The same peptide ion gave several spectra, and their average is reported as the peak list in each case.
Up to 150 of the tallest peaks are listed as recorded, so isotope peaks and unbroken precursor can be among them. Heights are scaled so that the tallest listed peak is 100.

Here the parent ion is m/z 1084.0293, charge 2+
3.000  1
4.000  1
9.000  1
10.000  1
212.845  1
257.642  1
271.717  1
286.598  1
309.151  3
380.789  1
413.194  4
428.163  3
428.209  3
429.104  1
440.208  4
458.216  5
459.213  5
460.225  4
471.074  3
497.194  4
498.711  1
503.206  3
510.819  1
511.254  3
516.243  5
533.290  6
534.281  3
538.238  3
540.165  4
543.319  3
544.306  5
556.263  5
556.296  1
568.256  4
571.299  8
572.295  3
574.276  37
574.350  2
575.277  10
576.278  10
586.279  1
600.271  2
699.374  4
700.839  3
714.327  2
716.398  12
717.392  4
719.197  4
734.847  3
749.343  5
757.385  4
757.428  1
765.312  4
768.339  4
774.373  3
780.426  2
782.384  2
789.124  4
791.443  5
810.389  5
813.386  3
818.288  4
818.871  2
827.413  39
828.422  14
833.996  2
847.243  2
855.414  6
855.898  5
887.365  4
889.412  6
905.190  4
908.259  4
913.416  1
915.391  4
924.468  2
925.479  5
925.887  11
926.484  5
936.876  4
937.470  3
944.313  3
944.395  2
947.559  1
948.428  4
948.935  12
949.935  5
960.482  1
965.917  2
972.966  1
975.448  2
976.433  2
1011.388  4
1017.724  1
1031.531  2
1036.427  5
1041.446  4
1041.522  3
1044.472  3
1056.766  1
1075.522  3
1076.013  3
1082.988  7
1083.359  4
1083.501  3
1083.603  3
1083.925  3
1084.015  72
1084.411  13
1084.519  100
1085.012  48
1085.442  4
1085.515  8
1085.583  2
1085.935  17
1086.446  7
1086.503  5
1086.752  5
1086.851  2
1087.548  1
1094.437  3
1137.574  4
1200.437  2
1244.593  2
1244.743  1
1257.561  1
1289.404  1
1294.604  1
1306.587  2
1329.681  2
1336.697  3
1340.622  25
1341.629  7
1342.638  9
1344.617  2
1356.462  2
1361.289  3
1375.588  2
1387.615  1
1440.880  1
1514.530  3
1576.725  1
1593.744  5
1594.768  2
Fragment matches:
* 574.28 = y6
* 774.37 = y8 +TV
* 889.41 = y9 +D
* 1340.62 = y13
* 734.85 = y14++ +Q
* 855.41 = y16++ +IQ
* 948.43 = y18++ +AD
* 458.22 = b5
* 571.30 = b6 +I
* 699.37 = b7 +Q
* 827.41 = b8 +Q
* 924.47 = b9 +P
* 1593.74 = b15
* 459.21 = y5-H2O
* 556.26 = y6-H2O
* 440.21 = b5-H2O
* 810.39 = b8-NH3
* 1576.73 = b15-NH3
* 1075.52 = parent-NH3++
* 1084.02 = parent++
* 413.19 = int DTVP
* 428.21 = int ADIQ
* 572.30 = b6 M+1
* 575.28 = y6 M+1
* 828.42 = b8 M+1
* 1076.01 = parent-NH3++ M+1
* 1084.52 = parent++ M+1
* 1085.01 = parent++ M+2
* 1085.52 = parent++ M+3
* 1341.63 = y13 M+1
* 1342.64 = y13 M+2
* 1594.77 = b15 M+1
Likeliest peptide: SAIADIQQPPEQDTVPGSGEK [90%]
PTMs: none; Theoretical neutral mass: 2166.0441 Da; Bond coverage: 9 of 20; Order taken from the database: S1-I3, A4-D5, P10-Q12, T14-V15, P16-K21

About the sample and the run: Sample species: Zea mays. MS2 fragmentation method: CID.